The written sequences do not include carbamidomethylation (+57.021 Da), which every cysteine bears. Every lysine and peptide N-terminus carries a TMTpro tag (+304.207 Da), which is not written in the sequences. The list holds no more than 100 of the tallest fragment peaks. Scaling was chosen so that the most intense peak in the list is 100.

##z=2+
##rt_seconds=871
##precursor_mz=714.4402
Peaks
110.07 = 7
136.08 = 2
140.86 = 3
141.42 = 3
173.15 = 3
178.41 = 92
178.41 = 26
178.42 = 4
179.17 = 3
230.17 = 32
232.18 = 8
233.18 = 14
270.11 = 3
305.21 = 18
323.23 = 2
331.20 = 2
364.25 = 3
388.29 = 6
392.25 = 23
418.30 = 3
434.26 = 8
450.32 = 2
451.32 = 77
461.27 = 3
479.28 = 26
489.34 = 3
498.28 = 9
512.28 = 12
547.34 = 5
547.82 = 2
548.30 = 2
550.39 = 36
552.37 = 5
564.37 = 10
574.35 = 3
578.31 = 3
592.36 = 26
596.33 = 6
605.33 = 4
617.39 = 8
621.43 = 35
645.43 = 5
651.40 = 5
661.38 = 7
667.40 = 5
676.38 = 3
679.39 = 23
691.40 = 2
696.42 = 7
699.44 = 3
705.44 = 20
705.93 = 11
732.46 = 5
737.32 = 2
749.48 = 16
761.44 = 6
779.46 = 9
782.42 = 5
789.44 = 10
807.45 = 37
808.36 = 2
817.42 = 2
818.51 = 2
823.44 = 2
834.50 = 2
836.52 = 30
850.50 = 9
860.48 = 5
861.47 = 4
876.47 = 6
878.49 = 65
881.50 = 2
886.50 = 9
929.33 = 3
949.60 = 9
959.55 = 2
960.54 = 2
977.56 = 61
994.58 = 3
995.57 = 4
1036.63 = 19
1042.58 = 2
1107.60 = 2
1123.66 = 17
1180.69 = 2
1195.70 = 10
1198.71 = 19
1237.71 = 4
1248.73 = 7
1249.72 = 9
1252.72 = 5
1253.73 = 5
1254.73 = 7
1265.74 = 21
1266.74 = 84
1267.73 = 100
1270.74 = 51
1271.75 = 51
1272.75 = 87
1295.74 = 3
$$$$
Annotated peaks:
mz,ion
305.21,intact tag
364.25,a1
392.25,b1
451.32,y1
461.27,b2-H2O
479.28,b2
550.39,y2
564.37,a3
574.35,b3-H2O
592.36,b3
621.43,y3
651.40,a4
661.38,b4-H2O
679.39,b4
705.44,p-H2O++
705.93,p-NH3++
732.46,y4-NH3
749.48,y4
779.46,a5
789.44,b5-H2O
807.45,b5
818.51,y5-H2O
836.52,y5
850.50,a6
860.48,b6-H2O
861.47,b6-NH3
878.49,b6
949.60,y6
959.55,b7-H2O
960.54,b7-NH3
977.56,b7
1036.63,y7
Candidate peptides:
  SSLSQAVK [99%]
Modifications: only the fixed ones
Calculated monoisotopic mass: 1426.8641 Da
Protein's organism: Homo sapiens
Residues whose order the peaks leave open: none

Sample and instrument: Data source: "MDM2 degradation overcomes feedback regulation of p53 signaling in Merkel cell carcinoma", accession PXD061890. Sampled organism(s): Homo sapiens. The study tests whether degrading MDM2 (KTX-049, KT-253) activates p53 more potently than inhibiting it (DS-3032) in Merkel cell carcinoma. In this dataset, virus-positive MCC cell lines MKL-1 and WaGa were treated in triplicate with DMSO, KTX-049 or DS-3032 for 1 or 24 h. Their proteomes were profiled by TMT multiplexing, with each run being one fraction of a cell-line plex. The peptides result from digestion with trypsin. Instrument: Orbitrap Fusion Lumos (fragmentation by HCD).